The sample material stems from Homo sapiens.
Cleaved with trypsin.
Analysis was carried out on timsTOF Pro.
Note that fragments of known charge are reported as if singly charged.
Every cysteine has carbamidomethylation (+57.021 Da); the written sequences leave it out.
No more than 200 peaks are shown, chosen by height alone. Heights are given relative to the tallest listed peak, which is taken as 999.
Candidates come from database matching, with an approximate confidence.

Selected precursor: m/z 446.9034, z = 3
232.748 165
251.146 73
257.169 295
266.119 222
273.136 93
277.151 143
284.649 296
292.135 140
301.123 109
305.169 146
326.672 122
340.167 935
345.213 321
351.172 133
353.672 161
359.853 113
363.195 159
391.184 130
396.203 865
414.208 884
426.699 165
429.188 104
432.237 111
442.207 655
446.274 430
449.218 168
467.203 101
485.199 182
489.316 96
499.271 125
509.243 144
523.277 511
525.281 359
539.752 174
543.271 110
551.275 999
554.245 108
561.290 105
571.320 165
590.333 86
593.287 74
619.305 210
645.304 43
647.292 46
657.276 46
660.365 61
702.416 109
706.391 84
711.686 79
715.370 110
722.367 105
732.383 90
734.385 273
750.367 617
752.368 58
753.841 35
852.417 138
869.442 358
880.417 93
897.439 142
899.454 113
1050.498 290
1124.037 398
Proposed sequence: HLYHQAFPTPK - near certain
Modifications: none | Elemental formula: C64H91N17O15 | Calculated mass: 1337.6881 Da | Precursor error: +0.2 ppm | Explained intensity: 48% | Bonds covered: 7 of 10 | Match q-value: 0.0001 | From protein: Atlastin-1 (ATL1, Q8WXF7) | Residues: 536-546 | Species: Homo sapiens | Observed mass: 1337.688 Da | Order not shown by the fragments: H1-L2, T9-K11
Matched peaks: b2 251.15, internal LY 277.15, b5^2 340.17, y3 345.21, b3-H2O 396.20, b3 414.21, internal YHQ 429.19, b7^2 449.22, a4 523.28, b9-NH3^2 539.75, b4 551.28, y5-H2O 571.32, y6 660.37, a6 722.37, b6 750.37, a7 869.44, b7-NH3 880.42, b7 897.44